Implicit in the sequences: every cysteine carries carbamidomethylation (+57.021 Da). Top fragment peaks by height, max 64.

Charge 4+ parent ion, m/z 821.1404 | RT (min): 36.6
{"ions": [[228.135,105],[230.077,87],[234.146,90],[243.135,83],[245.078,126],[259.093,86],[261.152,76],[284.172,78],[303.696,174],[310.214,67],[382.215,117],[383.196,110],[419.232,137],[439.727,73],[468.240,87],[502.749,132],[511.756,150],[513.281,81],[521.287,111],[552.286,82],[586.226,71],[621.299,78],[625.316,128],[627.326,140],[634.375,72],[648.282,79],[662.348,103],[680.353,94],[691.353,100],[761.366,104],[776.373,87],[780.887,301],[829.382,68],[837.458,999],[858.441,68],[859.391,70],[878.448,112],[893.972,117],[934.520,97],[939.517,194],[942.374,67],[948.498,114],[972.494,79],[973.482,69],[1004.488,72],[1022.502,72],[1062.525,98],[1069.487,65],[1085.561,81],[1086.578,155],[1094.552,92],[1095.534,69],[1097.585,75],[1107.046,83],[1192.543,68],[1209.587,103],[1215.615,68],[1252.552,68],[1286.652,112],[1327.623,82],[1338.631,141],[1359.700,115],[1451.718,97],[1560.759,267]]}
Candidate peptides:
1. NDQNNCPVKPCYLNILEDEQPLNSAAHK: 90%
Chemical formula: C138H217N41O48S2; Intensity explained: 32%; Backbone bonds with an ion: 11 of 27; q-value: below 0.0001; Protein match: Pericentriolar material 1 protein (PCM1, Q15154); Residues: 1862-1889; Precursor neutral mass: 3280.532 Da
Peak identities:
  230.077 b2+
  284.172 y2+
  419.232 y8++
  513.281 y5+
  586.226 b5+
  627.326 y6+
  648.282 internal PCYLN
  761.366 internal PCYLNI
  837.458 y8+
  942.374 b8+
  948.498 y9-NH3+
  1094.552 y10+
  1209.587 y11+
  1338.631 y12+
  1451.718 y13+

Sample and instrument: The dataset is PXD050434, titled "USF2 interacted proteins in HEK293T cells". The sample originates from Homo sapiens. Sample conditions: strain: HEK293T; material: cells; genotype: overexpression of GFP-USF2; treatment: GFP-Trap pull-down (bait GFP-USF2); extract: GFP-Trap eluate. Digested with trypsin. Spectra were recorded on Orbitrap Exploris 240 using HCD fragmentation.